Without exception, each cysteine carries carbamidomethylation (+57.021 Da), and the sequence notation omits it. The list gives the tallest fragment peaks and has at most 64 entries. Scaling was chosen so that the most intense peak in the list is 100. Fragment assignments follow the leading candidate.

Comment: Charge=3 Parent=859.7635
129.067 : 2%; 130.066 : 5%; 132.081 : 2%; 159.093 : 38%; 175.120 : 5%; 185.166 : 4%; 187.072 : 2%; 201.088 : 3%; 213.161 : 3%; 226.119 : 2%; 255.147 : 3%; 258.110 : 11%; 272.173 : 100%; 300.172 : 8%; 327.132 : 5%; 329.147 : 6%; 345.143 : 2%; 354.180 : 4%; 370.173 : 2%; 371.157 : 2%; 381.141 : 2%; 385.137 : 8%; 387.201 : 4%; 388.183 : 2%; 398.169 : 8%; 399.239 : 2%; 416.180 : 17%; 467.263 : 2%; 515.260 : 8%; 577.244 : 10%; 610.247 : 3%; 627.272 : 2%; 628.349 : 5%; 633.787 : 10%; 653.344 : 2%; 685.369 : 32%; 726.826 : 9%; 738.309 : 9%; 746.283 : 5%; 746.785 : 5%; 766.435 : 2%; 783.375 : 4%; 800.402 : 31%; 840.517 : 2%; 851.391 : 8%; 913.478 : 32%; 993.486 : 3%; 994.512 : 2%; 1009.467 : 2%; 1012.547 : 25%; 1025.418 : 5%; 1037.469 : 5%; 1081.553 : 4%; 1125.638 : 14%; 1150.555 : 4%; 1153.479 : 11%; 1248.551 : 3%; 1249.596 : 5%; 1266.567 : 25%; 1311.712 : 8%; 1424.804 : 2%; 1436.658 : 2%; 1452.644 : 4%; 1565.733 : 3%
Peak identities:
175.120	y1 +R
272.173	y2 +P
387.201	y3 +D
515.260	y4 +Q
628.349	y5 +I
685.369	y6 +G
800.402	y7 +D
913.478	y8 +L
1012.547	y9 +V
1125.638	y10 +L
1311.712	y11 +W
1424.804	y12 +L
1081.553	y19²⁺
129.067	b2 +AG
258.110	b3 +E
329.147	b4 +A
416.180	b5 +S
1025.418	b11
1153.479	b12 +Q
1266.567	b13 +L
1452.644	b14 +W
1565.733	b15 +L
255.147	y2-NH3
370.173	y3-NH3
398.169	b5-H2O
1248.551	b13-H2O
388.183	a5
185.166	int LV-CO
187.072	int GE
201.088	int EA
213.161	int LV
226.119	int PQ
300.172	int LW
345.143	int GEAS
354.180	int PQQ
385.137	int PGDD
399.239	int WLV
467.263	int PQQL
610.247	int PGDDPQ
653.344	int PQQLW
159.093	W immonium
Top hit: AGEASPGDDPQQLWLVLDGIQDPR
Match probability: 99%
Formula: C112H173N31O39 | Mass error: +7.0 ppm | Bonds covered: 17 of 23 | Protein's organism: Homo sapiens | Observed mass: 2576.269 Da

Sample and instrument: The biological material was derived from Homo sapiens. The technique used to fragment the peptides was HCD.